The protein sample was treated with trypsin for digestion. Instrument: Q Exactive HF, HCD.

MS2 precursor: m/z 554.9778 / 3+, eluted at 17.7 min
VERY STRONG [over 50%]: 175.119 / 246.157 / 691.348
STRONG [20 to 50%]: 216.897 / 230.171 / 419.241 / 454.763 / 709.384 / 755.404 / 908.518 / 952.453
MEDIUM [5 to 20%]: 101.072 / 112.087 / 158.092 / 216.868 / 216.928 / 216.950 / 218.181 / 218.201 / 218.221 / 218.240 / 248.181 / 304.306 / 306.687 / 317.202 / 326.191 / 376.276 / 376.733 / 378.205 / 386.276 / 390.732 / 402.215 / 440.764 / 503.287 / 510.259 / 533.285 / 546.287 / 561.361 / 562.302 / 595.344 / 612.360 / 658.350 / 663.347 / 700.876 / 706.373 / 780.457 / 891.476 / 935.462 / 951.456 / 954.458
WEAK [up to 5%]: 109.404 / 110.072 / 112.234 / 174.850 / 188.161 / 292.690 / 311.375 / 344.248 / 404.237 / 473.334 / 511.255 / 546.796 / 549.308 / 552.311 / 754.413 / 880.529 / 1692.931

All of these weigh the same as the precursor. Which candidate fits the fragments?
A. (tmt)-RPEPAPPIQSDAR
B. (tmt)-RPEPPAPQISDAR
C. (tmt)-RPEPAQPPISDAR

Which one? C, (tmt)-RPEPAQPPISDAR.

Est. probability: 0.99
Interpreted peaks: y2 = 246.157 | y1 = 175.119 | whole tag = 230.171 | y7 = 755.404 | b6++ = 454.763 | b6 = 908.518 | b11++ = 709.384 | y6 = 658.350 | PPISD internal = 510.259 | b3++ = 306.687 | y7++ = 378.205 | immonium Q = 101.072 | b5 = 780.457 | y1-NH3 = 158.092 | b7++ = 503.287 | b5++ = 390.732 | b3-NH3 = 595.344 | b1 = 386.276 | immonium R-NH3 = 112.087 | b3 = 612.360 | b11-NH3++ = 700.876